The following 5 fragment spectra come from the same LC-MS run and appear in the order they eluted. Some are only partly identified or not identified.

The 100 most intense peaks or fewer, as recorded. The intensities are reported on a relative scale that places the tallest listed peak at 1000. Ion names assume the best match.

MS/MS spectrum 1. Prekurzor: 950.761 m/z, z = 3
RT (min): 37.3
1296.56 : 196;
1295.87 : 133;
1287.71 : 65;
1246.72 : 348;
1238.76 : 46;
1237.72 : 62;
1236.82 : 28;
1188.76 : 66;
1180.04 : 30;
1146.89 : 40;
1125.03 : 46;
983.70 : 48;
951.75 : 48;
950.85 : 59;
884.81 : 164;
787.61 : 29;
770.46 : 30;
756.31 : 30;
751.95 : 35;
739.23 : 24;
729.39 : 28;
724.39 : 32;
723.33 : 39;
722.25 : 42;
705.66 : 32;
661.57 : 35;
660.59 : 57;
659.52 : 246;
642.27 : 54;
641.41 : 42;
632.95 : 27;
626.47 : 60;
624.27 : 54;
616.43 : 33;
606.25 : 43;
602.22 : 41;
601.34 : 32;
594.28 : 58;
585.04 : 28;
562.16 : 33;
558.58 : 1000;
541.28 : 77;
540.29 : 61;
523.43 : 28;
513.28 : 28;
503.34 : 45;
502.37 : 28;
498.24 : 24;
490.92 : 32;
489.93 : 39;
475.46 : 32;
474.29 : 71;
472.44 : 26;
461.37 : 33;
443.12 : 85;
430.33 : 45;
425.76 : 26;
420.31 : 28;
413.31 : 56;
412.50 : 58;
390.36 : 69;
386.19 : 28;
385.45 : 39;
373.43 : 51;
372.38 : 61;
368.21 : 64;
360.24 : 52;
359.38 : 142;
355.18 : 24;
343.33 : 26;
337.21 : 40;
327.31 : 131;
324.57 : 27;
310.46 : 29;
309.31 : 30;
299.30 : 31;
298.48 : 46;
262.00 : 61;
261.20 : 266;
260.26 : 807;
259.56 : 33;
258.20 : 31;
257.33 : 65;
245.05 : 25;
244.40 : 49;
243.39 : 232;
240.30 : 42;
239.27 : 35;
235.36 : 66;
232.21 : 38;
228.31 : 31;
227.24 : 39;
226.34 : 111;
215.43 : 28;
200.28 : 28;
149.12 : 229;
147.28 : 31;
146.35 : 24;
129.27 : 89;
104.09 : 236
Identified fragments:
imm. M	104.09
y1-18	129.27
y1	147.28
y2-18 or b2-17	243.39
b2	260.26
b3	359.38
y3-18	372.38
y3	390.36
y8(2+)	443.12
y4	461.37
b4	474.29
y5	558.58
y6	659.52
y6 M+1	660.59
y7	787.61
y8	884.81
y20(2+)	1188.76
y22(2+)	1295.87
a11	1296.56
Candidate peptides: {"MQVDQEEPHTEEQQQQPQTPAENK as its M+1 isotope": "35%", "MQVDQEEPHTEEQQ[Deamidated]QQPQTPAENK": "15%", "MQVDQEEPHTEEQQQ[Deamidated]QPQTPAENK": "15%", "MQVDQEEPHTEEQ[Deamidated]QQQPQTPAENK": "15%"}

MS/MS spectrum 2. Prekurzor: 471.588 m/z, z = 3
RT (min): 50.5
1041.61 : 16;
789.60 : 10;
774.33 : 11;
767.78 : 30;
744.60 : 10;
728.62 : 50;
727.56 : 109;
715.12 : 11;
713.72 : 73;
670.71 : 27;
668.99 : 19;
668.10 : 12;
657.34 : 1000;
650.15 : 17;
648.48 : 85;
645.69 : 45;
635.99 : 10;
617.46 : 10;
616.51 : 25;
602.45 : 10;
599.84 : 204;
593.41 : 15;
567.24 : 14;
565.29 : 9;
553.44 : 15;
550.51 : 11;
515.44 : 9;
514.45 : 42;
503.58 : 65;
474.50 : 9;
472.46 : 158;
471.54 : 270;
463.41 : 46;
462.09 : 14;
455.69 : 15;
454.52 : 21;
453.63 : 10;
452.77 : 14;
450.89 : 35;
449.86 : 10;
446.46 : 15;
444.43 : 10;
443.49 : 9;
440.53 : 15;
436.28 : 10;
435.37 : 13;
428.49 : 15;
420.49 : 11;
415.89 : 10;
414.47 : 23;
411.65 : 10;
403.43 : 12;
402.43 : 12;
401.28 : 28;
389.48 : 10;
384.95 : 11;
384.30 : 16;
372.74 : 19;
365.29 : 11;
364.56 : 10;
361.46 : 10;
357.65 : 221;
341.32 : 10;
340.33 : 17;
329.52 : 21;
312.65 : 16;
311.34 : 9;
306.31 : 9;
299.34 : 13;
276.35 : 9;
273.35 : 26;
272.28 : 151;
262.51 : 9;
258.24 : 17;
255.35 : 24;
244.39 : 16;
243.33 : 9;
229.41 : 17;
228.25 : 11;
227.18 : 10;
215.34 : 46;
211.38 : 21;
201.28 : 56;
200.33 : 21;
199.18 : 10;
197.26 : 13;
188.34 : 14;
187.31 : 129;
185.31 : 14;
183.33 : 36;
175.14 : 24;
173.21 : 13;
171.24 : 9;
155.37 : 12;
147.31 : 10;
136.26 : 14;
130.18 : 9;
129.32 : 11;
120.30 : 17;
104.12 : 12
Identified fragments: none made
Candidate peptides: unassigned

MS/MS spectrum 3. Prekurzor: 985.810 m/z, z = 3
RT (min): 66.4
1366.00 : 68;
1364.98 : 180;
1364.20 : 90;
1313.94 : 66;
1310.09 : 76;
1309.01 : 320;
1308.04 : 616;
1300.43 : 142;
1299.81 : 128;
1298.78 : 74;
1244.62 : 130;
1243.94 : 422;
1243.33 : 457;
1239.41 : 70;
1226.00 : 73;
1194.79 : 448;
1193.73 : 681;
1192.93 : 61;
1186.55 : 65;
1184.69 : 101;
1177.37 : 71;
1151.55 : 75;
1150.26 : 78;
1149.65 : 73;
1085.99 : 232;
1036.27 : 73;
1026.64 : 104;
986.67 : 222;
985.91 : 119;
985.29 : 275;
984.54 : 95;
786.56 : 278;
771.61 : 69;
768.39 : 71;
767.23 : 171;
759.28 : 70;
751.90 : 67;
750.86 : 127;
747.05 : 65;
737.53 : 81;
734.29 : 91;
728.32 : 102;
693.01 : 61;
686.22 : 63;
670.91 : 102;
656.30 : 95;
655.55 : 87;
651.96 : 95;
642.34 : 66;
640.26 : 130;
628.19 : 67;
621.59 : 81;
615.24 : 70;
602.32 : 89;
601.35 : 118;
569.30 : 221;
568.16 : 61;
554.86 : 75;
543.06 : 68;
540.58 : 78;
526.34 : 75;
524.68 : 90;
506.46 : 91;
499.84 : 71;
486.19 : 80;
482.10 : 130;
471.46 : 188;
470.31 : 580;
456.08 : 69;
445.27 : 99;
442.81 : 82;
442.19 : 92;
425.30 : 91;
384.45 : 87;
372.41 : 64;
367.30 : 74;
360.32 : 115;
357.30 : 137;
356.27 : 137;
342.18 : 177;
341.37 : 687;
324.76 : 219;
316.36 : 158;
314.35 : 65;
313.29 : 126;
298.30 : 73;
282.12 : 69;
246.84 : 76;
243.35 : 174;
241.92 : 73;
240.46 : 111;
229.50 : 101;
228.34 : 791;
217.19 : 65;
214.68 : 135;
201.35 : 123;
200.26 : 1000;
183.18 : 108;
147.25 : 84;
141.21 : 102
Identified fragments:
y1	147.25
a2	200.26
b2 or y2-18	228.34
a3	313.29
b3	341.37
y3	360.32
b4	470.31
b4 M+1	471.46
b5	569.30
y5	601.35
y6-17	655.55
b6	656.30
y12(2+)	670.91
b13(2+)	728.32
y13(2+)	750.86
y14(2+)	786.56
y19(2+)	1085.99
y21(2+)	1193.73
y22(2+)	1243.33
b23(2+)	1298.78
y23(2+)	1308.04
y24(2+)	1364.98
Candidate peptides: {"NLLEVSEVEQ[Deamidated]ELAC[Carbamidomethyl]QNDHSSALQNVK": "45%", "NLLEVSEVEQELAC[Carbamidomethyl]QNDHSSALQNVK as its M+1 isotope": "40%"}

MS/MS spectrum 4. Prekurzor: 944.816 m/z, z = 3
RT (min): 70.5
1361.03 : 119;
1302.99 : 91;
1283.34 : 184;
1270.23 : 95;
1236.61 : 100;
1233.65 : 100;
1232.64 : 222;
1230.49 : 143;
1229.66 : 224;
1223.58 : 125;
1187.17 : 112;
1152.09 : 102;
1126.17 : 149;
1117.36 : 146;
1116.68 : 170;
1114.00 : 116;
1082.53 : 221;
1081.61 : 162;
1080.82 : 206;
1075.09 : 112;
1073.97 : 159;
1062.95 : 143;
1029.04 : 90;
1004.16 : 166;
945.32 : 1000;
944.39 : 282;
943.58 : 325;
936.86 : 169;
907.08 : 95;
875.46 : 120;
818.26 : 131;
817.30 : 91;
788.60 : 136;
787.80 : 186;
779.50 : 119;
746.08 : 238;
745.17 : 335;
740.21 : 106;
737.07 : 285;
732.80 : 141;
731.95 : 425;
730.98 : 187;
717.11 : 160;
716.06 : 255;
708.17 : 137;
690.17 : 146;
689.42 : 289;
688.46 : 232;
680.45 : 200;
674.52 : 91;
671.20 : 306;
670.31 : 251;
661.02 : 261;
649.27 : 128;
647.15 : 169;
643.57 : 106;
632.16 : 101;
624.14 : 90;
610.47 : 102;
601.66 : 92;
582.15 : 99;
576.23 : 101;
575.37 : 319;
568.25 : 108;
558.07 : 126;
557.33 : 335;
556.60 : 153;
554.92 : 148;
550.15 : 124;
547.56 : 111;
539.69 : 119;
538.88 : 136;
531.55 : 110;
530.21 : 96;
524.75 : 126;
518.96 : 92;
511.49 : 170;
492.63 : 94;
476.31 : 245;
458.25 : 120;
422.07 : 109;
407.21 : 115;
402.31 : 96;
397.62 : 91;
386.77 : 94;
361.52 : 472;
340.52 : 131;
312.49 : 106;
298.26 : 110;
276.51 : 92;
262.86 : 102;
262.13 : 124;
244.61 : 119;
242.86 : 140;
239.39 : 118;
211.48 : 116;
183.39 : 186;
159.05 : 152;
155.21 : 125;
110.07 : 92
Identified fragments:
imm. H	110.07
imm. W	159.05
y2	262.13
y4-18	458.25
y4	476.31
b10(2+)	538.88
y5	575.37
y5 M+1	576.23
b6	670.31
y6	688.46
y20(3+)	689.42
y21(2+)	1082.53
y10	1116.68
y11	1229.66
y11 M+1	1230.49
y23(2+)	1232.64
b24(2+)	1236.61
y24(2+)	1283.34
Candidate peptides: {"LPGTWDPATHQGGN[Deamidated]GILLEGELVDVSR": "65%", "LPGTWDPATHQGGNGILLEGELVDVSR as its M+1 isotope": "15%", "LPGTWDPATHQ[Deamidated]GGNGILLEGELVDVSR": "10%"}

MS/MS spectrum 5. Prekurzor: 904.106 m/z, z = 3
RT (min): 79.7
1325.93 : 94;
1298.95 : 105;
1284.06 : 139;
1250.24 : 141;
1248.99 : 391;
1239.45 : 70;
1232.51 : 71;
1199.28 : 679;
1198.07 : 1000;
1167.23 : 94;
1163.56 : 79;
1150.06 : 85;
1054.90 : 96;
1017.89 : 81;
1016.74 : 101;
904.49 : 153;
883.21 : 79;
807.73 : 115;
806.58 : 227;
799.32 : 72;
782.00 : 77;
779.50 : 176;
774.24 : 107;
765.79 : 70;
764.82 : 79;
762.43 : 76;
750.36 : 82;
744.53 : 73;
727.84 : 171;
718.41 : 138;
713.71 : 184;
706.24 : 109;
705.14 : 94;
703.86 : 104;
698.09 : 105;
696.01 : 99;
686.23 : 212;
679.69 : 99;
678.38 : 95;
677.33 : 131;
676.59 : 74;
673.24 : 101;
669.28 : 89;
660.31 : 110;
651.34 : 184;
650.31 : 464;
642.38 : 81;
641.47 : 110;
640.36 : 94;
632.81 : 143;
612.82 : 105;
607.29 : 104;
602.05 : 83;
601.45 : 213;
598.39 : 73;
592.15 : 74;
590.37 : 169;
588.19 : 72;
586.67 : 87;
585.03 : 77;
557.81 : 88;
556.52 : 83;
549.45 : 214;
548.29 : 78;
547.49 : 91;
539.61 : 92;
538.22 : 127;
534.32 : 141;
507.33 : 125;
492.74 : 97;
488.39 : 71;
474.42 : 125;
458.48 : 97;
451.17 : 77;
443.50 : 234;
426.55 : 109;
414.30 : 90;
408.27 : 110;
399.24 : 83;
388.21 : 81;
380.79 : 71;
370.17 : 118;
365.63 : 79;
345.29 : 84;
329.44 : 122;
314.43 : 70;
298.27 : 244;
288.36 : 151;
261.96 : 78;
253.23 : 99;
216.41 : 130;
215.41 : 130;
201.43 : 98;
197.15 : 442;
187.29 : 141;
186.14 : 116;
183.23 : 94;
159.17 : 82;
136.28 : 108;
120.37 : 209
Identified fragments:
y2	261.96
b4	345.29
b10(2+)	492.74
b13(2+)	650.31
y12(2+)	706.24
b15-18(2+)	764.82
b15(2+)	774.24
b8-17	799.32
y14(2+)	806.58
y10	1163.56
y24(2+)	1298.95
Candidate peptides: {"LSSGMSRPPANAETFSC[Carbamidomethyl]NKIKGNDK as its M+1 isotope": "50%", "LSSGMSRPPAN[Deamidated]AETFSC[Carbamidomethyl]NKIKGNDK": "40%"}
Either deamidation, or the instrument picked a heavier isotope.

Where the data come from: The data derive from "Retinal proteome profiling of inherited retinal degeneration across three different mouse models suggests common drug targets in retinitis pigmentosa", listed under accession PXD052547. The sample material stems from Mus musculus. The study profiles the retinal proteome of three inherited retinal degeneration mouse models (rd10, RhoP23H/WT and Rpe65 knockout) against age- and sex-matched wild-type mice to find shared disease pathways and drug targets in retinitis pigmentosa. Cohorts were raised at two institutions and measured in three facilities with data-dependent or data-independent acquisition. The runs here are P23H heterozygous retinas from one data-dependent acquisition cohort. Sample details: material: retina; genotype: RhoP23H/WT heterozygous; health: retinitis pigmentosa model (autosomal dominant). Digestion was done with trypsin. Run on Orbitrap Fusion Lumos, fragmented with HCD. Fragment m/z values are accurate only to about 0.5.